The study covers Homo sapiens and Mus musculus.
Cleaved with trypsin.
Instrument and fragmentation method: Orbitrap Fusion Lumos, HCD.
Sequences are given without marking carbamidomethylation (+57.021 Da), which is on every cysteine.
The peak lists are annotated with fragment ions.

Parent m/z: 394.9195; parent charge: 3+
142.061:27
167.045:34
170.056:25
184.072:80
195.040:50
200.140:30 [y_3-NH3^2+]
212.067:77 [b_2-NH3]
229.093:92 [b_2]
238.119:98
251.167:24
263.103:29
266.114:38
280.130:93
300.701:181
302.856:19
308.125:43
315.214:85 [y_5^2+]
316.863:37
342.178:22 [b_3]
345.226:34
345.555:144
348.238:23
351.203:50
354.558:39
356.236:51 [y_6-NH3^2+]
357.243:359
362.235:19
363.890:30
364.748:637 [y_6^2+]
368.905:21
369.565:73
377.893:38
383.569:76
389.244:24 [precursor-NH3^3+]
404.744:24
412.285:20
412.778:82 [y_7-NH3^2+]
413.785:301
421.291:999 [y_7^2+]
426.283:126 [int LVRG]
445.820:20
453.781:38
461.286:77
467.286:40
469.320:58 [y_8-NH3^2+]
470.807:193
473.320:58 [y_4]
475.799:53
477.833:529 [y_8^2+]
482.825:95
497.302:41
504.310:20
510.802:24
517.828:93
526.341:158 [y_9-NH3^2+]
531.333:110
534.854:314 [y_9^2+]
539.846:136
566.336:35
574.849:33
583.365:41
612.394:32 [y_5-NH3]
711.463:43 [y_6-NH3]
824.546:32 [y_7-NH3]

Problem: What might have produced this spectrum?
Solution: NNILVRGIRK
Match confidence: 99%

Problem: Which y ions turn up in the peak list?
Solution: y4, y5, y6, y7, y8 and y9.

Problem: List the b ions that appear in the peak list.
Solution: b2 and b3.